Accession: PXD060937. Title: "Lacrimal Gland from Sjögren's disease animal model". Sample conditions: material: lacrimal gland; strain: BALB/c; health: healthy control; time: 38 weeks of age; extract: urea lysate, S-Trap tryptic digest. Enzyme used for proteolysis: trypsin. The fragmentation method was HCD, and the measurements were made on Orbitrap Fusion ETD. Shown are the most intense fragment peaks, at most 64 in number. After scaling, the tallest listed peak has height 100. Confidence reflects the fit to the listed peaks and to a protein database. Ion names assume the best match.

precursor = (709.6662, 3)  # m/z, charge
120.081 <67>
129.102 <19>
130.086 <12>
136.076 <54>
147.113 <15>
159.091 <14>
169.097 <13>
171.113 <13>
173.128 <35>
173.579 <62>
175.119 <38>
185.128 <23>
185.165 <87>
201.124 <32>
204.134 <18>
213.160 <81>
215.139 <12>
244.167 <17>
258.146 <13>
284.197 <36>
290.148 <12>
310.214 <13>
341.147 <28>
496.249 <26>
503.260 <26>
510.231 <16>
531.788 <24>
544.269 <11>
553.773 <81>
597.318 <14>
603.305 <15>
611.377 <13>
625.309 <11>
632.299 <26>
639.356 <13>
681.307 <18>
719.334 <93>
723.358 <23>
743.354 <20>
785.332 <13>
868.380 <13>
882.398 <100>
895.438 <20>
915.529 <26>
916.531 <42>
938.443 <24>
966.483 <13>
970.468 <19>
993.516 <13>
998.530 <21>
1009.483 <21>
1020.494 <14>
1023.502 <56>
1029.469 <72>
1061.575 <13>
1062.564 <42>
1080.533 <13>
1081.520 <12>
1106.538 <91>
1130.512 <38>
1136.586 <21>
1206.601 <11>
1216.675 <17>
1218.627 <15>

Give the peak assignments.
175.119 -> y1; 290.148 -> y2; 503.260 -> y4; 632.299 -> y5; 719.334 -> y6; 882.398 -> y7; 1029.469 -> y8; 1130.512 -> y9; 213.160 -> b2; 544.269 -> b5; 1080.533 -> b10-H2O; 1081.520 -> b10-NH3; 185.165 -> a2; 341.147 -> internal PEN; 120.081 -> Imm-F; 136.076 -> Imm-Y

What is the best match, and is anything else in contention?
LVDESPENLTFYSENVDR, 99%
Apparently also in the isolation window: LVVPASQC[Methylthio]GSLIGK, charge 2, m/z 709.38; its peaks: 147.113 -> y1; 204.134 -> y2; 723.358 -> y7; 938.443 -> y9; 1009.483 -> y10; 1106.538 -> y11